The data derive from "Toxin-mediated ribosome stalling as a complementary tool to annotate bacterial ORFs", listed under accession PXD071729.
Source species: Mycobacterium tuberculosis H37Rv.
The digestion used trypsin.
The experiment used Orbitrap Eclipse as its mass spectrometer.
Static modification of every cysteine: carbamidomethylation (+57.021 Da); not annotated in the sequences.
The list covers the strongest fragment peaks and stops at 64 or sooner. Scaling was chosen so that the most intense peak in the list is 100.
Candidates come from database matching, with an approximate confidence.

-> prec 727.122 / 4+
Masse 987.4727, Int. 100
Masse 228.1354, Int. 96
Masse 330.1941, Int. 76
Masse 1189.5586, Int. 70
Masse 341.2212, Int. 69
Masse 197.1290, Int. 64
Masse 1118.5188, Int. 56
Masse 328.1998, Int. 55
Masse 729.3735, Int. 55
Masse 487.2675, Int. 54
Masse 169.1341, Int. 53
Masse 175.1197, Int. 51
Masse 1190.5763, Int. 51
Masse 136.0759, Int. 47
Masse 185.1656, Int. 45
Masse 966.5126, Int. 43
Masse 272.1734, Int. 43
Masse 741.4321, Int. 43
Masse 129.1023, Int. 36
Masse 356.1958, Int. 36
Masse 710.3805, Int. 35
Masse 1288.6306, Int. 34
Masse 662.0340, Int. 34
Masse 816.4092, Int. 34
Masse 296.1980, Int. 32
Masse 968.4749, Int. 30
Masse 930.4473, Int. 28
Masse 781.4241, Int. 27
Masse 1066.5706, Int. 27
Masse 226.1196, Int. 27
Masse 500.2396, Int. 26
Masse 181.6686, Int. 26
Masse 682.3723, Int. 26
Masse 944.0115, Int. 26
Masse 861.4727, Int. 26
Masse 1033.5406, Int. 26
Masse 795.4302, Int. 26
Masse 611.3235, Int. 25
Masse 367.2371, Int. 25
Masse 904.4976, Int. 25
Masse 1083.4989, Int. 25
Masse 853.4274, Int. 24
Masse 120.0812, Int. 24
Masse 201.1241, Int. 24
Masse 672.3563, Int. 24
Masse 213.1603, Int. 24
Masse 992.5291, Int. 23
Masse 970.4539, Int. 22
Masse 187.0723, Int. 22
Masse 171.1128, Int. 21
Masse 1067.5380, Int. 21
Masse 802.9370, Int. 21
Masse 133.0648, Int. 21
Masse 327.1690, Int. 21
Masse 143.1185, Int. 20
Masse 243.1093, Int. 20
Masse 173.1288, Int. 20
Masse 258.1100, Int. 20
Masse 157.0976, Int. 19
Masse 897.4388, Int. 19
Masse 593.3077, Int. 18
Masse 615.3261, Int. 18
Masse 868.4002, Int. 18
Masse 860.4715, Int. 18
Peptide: GAGGLPSAAIGGGVAVGEPVVAMGNSGGQGGTPR
Posterior probability: 0.90
Next best: n/a
Formula: C121H201N39O42S; Intensity explained: 46%; Observed mass: 2904.459 Da; Order not fixed by the main ion series: G1-G4, P6-A8, V14-V20, G30-T32
Fragment matches: 175.12 [y1], 272.17 [y2], 487.27 [y5], 615.33 [y6], 672.36 [y7], 729.37 [y8], 816.41 [y9], 930.45 [y10], 987.47 [y11], 1118.52 [y12], 1189.56 [y13], 1288.63 [y14], 243.11 [b4], 356.20 [b5], 611.32 [b8], 682.37 [b9], 795.43 [b10], 966.51 [b13], 970.45 [y11-NH3], 593.31 [b8-H2O], 328.20 [a5], 228.14 [int(GGL)], 296.20 [int(PVV)], 327.17 [int(PSAA)], 367.24 [int(PVVA)]